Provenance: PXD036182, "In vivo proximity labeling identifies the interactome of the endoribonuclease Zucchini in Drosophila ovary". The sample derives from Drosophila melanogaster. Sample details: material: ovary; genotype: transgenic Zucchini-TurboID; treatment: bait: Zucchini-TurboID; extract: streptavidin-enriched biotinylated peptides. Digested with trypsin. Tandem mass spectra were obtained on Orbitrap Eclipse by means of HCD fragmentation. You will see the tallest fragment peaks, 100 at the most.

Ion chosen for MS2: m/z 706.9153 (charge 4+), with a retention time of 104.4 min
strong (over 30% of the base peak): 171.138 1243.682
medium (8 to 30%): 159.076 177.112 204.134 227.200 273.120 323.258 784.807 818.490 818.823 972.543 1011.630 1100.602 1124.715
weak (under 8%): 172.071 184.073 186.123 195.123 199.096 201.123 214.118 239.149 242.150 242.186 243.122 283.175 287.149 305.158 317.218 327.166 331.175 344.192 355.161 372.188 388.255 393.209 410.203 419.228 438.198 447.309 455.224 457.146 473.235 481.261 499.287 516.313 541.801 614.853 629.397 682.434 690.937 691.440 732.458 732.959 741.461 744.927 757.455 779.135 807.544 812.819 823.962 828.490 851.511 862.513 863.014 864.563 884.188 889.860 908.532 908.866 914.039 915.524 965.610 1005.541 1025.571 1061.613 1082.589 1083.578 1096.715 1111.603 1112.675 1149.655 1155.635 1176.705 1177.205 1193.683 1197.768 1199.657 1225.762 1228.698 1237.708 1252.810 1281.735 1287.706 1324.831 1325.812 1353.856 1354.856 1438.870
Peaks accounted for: 204.134 y2 +GK | 317.218 y3 +L | 388.255 y4 +A | 516.313 y5 +Q | 629.397 y6 +I | 757.455 y7 +Q | 828.490 y8 +A | 915.524 y9 +S | 972.543 y10 +G | 1100.602 y11 +Q | 1228.698 y12 +K | 614.853 y12^2 | 744.927 y14^2 +FI | 823.962 y16^2 +SA | 1176.705 y22^2 | 784.807 y22^3 | 818.490 y23^3 +T | 851.511 y24^3 +V | 908.532 y26^3 +GN | 159.076 b2 +TG | 273.120 b3 +N | 372.188 b4 +V | 473.235 b5 +T | 186.123 y2-H2O | 499.287 y5-NH3 | 1082.589 y11-H2O | 1083.578 y11-NH3 | 541.801 y11-H2O^2 | 355.161 b4-NH3 | 455.224 b5-H2O | 344.192 a4 | 242.150 int(ALG) | 419.228 int(ISAF) | 818.823 y23^3 isotope | 908.866 y26^3 isotope | 1177.205 y22^2 isotope
Candidate: TGNVTPLIRLISAFIKQGSAQIQALGK
Estimated confidence: very strong, 99%
Modifications: none
Molecular formula: C127H218N36O36
Error: -0.5 ppm
Share of listed intensity explained: 40%
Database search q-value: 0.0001
From protein: Exportin-2 (Cse1, Q9XZU1)
Protein positions: 703-729